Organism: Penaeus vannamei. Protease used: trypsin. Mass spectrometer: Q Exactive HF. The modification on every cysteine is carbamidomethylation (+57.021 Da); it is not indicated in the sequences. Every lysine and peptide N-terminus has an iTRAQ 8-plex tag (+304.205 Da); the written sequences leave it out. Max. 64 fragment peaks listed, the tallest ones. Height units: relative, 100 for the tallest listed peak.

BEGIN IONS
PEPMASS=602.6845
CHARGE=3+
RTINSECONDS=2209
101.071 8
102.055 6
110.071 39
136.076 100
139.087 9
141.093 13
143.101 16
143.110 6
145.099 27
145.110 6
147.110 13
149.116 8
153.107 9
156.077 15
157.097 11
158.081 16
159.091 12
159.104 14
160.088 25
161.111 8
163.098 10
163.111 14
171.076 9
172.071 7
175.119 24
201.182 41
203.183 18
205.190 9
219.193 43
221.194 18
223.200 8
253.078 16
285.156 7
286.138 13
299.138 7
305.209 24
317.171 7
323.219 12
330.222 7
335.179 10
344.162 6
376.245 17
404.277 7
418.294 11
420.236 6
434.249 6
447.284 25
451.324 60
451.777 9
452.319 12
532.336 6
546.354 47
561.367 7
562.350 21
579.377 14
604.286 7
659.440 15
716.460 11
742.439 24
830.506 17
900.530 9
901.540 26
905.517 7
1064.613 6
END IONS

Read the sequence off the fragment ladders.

The precursor sits at m/z 602.6845 with charge 3+, so the neutral mass is 1805.032 Da.

y series read C-terminus first; origin at water plus a proton (19.018):
y1 451.324: +432.306 = K(+304.21)
y2 579.377: +128.053 = Q
y3 742.439: +163.062 = Y
y4 905.517: +163.078 = Y
From: last y ion; to: whole peptide (MH+); difference: 900.52 = residues not identified by this step

Series: b; read from: N-terminus; start: a proton (1.007):
b1 376.245: +375.238 = A with the terminal +304.21
b2 447.284: +71.039 = A
b3 546.354: +99.070 = V
b4 659.440: +113.086 = L/I
b5 716.460: +57.020 = G
b6 830.506: +114.046 = N
b7 901.540: +71.034 = A
b8 1064.613: +163.073 = Y
End of the b ladder to MH+ - H2O: 723.42 = residues not identified by this step

Peptide match AAVIGNAYYQK; calc. mass 1805.030 Da. The ladders do not distinguish L from I.

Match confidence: confident
Ions assigned: imm Q 101.071 | imm Y 136.076 | internal IGN 285.156 | b1 376.245 | b2 447.284 | y1 451.324 | b3 546.354 | y2-18 561.367 | y2-17 562.350 | y2 579.377 | b4 659.440 | b5 716.460 | y3 742.439 | b6 830.506 | b7 901.540 | y4 905.517 | b8 1064.613